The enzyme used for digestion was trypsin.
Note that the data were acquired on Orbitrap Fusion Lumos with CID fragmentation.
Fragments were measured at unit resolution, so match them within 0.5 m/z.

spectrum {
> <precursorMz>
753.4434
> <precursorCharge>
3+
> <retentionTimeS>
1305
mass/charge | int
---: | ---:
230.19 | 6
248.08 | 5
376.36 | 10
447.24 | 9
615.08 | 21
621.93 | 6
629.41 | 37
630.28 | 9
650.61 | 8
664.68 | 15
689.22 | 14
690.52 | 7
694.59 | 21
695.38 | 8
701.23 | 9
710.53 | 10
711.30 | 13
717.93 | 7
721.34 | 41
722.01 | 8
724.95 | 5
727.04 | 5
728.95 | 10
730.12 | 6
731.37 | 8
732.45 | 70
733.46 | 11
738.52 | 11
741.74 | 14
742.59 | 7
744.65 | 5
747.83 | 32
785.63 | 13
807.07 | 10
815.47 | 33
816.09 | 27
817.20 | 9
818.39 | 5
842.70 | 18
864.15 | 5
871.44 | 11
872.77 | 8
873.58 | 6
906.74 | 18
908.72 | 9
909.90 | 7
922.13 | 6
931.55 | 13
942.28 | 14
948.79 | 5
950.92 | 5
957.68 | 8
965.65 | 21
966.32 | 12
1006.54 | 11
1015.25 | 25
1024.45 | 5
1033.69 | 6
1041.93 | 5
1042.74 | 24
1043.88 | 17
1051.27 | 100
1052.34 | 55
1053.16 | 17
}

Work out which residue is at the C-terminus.
The residue is lysine (K).

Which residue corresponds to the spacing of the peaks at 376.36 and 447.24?
The spacing of 70.88 matches alanine (A), whose residue mass is 71.04.

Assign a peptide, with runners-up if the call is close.
[+229.1629]-VNADIEK[+229.1629]VNQNQAK[+229.1629]
Confidence: very strong, 99%

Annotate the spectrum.
y1 (376.36), y2 (447.24), b7^2 (615.08), b4 (629.41), b4 M+1 (630.28), b8^2 (664.68), y4 (689.22), y8^2 (694.59), b9^2 (721.34), precursor-H2O^3 (747.83), b10^2 (785.63), y10^2 (815.47), b11^2 (842.70), y11-H2O^2 (864.15), b6 (871.44), b12^2 (906.74), y12^2 (908.72), y6 (931.55), b13^2 (942.28), y13^2 (965.65)

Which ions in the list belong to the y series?
y1, y2, y4, y6, y8, y10, y12 and y13.

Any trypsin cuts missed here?
1 altogether: after K7.

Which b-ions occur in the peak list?
b4, b6, b7, b8, b9, b10, b11, b12 and b13.

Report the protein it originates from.
Sterol-4-alpha-carboxylate 3-dehydrogenase, decarboxylating (NSDHL, Q15738), residues 25 to 38.